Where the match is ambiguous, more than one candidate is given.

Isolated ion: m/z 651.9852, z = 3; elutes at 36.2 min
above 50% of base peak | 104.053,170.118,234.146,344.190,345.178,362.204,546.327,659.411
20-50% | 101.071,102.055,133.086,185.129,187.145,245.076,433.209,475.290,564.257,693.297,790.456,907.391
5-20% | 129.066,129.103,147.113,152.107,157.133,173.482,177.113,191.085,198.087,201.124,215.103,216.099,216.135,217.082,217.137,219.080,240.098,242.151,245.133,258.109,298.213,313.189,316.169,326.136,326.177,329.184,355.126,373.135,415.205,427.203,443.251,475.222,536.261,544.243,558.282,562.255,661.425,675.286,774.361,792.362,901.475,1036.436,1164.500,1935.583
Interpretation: MSMK[hydroxyisobutyryl]EVDEQMLAIQSK (moderate)
Assignments: Q immonium = 101.071, E immonium = 102.055, M immonium = 104.053, y1-H2O = 129.103, y1 = 147.113, int(LA-CO) = 157.133, int(LA) = 185.129, a2 = 191.085, int(QS-H2O) = 198.087, int(VD) = 215.103, int(QS) = 216.099, y2-H2O = 216.135, int(DE-CO) = 217.082, int(ML-CO) = 217.137, b2 = 219.080, y2 = 234.146, int(EQ-H2O) = 240.098, int(IQ) = 242.151, int(DE) = 245.076, int(ML) = 245.133, int(EQ) = 258.109, int(LAI) = 298.213, int(AIQ) = 313.189, int(MLA) = 316.169, int(IQS) = 329.184, y3-H2O = 344.190, y3-NH3 = 345.178, int(DEQ-H2O) = 355.126, y3 = 362.204, int(DEQ) = 373.135, int(K[hydroxyisobutyryl]EV) = 443.251, int(MK[hydroxyisobutyryl]E) = 475.222, y4 = 475.290, a4 = 536.261, y5 = 546.327, int(K[hydroxyisobutyryl]EVD) = 558.282, int(SMK[hydroxyisobutyryl]E) = 562.255, b4 = 564.257, y6 = 659.411, b5-H2O = 675.286, b5 = 693.297, b6-H2O = 774.361, y7 = 790.456, b6 = 792.362, y8-NH3 = 901.475, b7 = 907.391, b8 = 1036.436, b9 = 1164.500

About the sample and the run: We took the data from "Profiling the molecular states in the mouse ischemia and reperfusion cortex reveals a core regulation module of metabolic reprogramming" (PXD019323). Sample origin: Mus musculus. Digested with trypsin. These are HCD spectra acquired on Q Exactive Plus.